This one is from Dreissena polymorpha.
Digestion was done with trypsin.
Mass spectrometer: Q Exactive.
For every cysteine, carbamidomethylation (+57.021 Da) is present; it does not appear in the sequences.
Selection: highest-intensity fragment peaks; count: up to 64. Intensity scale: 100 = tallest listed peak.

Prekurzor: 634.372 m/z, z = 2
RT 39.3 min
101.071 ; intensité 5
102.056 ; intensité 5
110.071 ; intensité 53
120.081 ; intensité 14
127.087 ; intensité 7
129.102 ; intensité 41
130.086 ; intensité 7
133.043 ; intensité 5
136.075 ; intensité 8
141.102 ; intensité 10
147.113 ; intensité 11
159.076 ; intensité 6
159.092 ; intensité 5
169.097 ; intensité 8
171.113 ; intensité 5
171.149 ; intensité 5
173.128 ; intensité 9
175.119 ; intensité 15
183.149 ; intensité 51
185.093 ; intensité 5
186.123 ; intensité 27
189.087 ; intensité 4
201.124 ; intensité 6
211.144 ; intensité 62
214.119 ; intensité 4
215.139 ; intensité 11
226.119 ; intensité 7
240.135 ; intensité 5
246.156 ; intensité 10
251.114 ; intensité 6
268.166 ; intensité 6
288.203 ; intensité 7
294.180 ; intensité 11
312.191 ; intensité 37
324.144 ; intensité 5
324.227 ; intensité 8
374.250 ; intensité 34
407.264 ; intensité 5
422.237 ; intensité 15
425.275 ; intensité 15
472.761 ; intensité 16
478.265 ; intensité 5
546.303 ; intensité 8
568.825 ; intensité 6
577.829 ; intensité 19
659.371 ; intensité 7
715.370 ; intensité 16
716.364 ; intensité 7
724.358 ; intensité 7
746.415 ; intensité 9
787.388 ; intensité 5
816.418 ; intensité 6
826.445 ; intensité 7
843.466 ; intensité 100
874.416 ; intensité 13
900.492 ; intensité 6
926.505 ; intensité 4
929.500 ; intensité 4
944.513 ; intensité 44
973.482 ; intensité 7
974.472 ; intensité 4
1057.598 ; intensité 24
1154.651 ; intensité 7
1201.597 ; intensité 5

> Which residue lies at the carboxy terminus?
K, that is, lysine.

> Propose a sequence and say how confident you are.
IPITPSIGDARK [very strong, 99%]

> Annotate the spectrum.
129.102 = y1-H2O, 130.086 = y1-NH3, 147.113 = y1, 171.113 = internal IG, 173.128 = internal SI-CO, 183.149 = a2, 185.093 = internal PS, 201.124 = internal SI, 211.144 = b2, 215.139 = internal IT, 294.180 = internal PIT-H2O, 312.191 = internal PIT, 324.227 = b3, 374.250 = y3, 407.264 = b4-H2O, 422.237 = y8++, 425.275 = b4, 472.761 = y9++, 546.303 = y5, 568.825 = y11-H2O++, 577.829 = y11++, 746.415 = y7, 826.445 = y8-NH3, 843.466 = y8, 926.505 = y9-H2O, 944.513 = y9, 1057.598 = y10, 1154.651 = y11
Probable co-eluting peptide: NVEGGKIEVVSAEQHFR, 3+, precursor 633.66. Ions: 175.119 = y1, 214.119 = b2, 787.388 = y6, 874.416 = y7, 973.482 = y8, 1201.597 = y10